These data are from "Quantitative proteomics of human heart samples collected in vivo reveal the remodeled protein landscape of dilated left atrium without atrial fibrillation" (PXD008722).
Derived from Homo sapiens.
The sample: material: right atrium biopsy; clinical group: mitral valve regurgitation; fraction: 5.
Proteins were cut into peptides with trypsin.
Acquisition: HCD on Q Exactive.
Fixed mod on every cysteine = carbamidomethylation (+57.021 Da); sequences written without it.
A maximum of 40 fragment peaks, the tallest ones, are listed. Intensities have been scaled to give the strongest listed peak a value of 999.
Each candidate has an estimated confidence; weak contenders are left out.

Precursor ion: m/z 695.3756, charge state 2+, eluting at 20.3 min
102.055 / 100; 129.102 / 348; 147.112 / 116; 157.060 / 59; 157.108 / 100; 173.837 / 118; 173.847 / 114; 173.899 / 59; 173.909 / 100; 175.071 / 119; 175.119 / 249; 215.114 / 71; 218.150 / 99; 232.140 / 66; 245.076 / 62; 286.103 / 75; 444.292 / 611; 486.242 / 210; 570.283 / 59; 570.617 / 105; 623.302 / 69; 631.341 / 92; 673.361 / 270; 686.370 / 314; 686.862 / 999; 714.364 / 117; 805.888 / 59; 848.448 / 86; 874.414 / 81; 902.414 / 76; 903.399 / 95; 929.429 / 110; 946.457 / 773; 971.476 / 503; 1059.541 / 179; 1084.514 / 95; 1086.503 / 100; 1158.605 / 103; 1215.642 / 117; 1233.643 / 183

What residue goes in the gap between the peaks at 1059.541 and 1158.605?
Gap 99.064: valine (V), residue mass 99.068.

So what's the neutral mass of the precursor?
From (m/z − 1.00728) × 2 we get 1388.737 Da.

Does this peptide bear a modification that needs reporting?
No, there is none to report.

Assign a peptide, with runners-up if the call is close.
RTQGVSTTDLVGR - 99%

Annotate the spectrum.
prec-NH3(2+) at 686.862; b9 at 946.457; y4 at 444.292; prec-H2O(2+) at 686.370; y1 at 175.119; y12 at 1233.643; b10 at 1059.541; b9-NH3 at 929.429; b11 at 1158.605; y1-H2O at 157.108; y8 at 848.448; y2-NH3 at 215.114; y2 at 232.140

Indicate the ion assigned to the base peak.
For m/z 686.862, the assignment is prec-NH3(2+): the whole peptide after loss of ammonia.